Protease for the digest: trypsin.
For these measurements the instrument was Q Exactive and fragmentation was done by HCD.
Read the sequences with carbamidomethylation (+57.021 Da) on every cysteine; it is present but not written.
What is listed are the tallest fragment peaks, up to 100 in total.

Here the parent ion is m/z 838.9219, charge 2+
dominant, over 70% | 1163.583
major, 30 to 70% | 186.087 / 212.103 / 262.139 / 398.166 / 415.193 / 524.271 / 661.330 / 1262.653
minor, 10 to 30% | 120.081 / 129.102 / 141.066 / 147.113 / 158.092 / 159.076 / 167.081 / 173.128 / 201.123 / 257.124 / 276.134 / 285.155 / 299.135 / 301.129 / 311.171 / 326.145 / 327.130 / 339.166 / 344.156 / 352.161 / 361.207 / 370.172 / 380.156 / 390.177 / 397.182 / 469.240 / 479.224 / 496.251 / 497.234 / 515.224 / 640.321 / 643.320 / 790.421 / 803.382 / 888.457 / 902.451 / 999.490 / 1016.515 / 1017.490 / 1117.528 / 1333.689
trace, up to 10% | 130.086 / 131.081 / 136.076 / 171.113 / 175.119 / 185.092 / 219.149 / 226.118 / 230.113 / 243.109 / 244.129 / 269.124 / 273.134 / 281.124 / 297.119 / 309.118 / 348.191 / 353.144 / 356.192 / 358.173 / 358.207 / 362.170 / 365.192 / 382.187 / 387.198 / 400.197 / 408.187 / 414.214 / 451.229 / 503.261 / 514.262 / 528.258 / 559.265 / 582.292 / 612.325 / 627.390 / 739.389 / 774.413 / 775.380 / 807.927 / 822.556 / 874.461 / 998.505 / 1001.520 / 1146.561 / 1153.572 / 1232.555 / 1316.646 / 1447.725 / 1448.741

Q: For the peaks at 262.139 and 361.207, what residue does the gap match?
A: A difference of 99.068 is observed; it matches valine (V), residue mass 99.068.

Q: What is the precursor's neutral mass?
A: From (m/z − 1.00728) × 2 we get 1675.829 Da.

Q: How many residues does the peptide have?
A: Residues: 15.

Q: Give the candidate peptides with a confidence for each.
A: GTANAVFQNIHYVDK (99%)

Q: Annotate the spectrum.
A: 147.11 -> y(1), 262.14 -> y(2), 361.21 -> y(3), 524.27 -> y(4), 774.41 -> y(6), 888.46 -> y(7), 1163.58 -> y(9), 582.29 -> y(9)^2+, 1262.65 -> y(10), 1333.69 -> y(11), 1447.73 -> y(12), 159.08 -> b(2), 230.11 -> b(3), 344.16 -> b(4), 415.19 -> b(5), 514.26 -> b(6), 661.33 -> b(7), 1016.52 -> b(10), 1153.57 -> b(11), 1316.65 -> b(12), 129.10 -> y(1)-H2O, 130.09 -> y(1)-NH3, 244.13 -> y(2)-H2O, 1146.56 -> y(9)-NH3, 141.07 -> b(2)-H2O, 212.10 -> b(3)-H2O, 326.15 -> b(4)-H2O, 327.13 -> b(4)-NH3, 397.18 -> b(5)-H2O, 398.17 -> b(5)-NH3, 496.25 -> b(6)-H2O, 497.23 -> b(6)-NH3, 643.32 -> b(7)-H2O, 998.51 -> b(10)-H2O, 999.49 -> b(10)-NH3, 131.08 -> a(2), 387.20 -> a(5), 158.09 -> internal-AN-CO, 171.11 -> internal-AV, 186.09 -> internal-AN, 243.11 -> internal-QN, 257.12 -> internal-ANA, 273.13 -> internal-HY-CO, 276.13 -> internal-FQ, 285.16 -> internal-NAV, 301.13 -> internal-HY, 356.19 -> internal-QNI, 358.17 -> internal-TANA, 365.19 -> internal-NIH, 390.18 -> internal-FQN, 400.20 -> internal-HYV, 414.21 -> internal-IHY, 503.26 -> internal-FQNI, 515.22 -> internal-HYVD, 528.26 -> internal-NIHY, 120.08 -> immonium F, 136.08 -> immonium Y
Probably mixed in: TVFVDPDDPENFRK (2+), giving 201.12 -> b(2), 348.19 -> b(3), 790.42 -> y(6), 1117.53 -> y(9), 1232.56 -> y(10)